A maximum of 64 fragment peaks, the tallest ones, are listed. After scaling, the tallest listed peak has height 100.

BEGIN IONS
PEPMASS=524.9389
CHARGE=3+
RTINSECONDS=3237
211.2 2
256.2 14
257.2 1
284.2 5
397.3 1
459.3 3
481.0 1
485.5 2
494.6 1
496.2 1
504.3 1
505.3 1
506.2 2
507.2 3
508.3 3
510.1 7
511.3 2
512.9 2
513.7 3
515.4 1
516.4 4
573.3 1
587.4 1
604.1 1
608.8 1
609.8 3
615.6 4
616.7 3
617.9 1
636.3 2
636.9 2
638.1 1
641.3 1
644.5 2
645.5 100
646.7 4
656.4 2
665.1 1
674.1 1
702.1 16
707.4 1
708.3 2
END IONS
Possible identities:
1. [Carbamidomethyl]-LLGSLDIDHNQYK 0.80
Neutral mass: 1571.795 Da
Annotation: 459.3 is y7^2, 645.5 is y11^2, 702.1 is y12^2, 284.2 is b2, 256.2 is a2

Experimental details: The biological material was derived from Mus musculus. The protease here was trypsin. The spectra were recorded on LTQ Orbitrap Elite. MS2 resolution: low (0.5 m/z tolerance).